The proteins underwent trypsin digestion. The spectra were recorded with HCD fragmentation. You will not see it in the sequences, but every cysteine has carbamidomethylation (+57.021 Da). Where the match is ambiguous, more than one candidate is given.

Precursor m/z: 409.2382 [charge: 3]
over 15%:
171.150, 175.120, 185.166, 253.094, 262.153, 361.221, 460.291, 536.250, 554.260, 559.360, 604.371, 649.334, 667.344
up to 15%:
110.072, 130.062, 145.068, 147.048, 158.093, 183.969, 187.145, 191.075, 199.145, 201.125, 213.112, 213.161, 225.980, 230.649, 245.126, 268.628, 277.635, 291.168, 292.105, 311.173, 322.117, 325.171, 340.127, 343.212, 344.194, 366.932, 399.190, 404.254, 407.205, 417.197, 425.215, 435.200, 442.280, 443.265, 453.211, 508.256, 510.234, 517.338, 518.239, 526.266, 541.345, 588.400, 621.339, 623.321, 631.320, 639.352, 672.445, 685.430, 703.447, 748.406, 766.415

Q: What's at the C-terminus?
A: Arginine, R.

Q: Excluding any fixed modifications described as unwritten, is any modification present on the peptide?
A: Negative.

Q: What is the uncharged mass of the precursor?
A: Neutral mass = 3 × (m/z − 1.00728) = 1224.693 Da.

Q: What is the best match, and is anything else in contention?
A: HDSITIVVVSR [very high]

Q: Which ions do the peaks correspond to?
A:
110.07 → H immonium
158.09 → y1-NH3
171.15 → int. VV-CO
175.12 → y1
185.17 → int. IV-CO
199.15 → int. VV
201.13 → int. SI
213.16 → int. IV
230.65 → y4^2
245.13 → y2-NH3
253.09 → b2
262.15 → y2
268.63 → b5-H2O^2
277.64 → b5^2
322.12 → b3-H2O
325.17 → b6-H2O^2
340.13 → b3
343.21 → y3-H2O
344.19 → y3-NH3
361.22 → y3
417.20 → int. DSIT
425.22 → a4
435.20 → b4-H2O
442.28 → y4-H2O
443.27 → y4-NH3
453.21 → b4
460.29 → y4
526.27 → a5
536.25 → b5-H2O
541.35 → y5-H2O
554.26 → b5
559.36 → y5
639.35 → a6
649.33 → b6-H2O
667.34 → b6
672.45 → y6
748.41 → b7-H2O
766.42 → b7

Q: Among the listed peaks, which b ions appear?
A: b2, b3, b4, b5, b6 and b7.

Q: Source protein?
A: Phosphatidylinositol N-acetylglucosaminyltransferase subunit A (PIGA, P37287), residues 223 to 233.

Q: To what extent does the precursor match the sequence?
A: Taking 409.2348 as the calculated m/z, the error equals +8.3 ppm.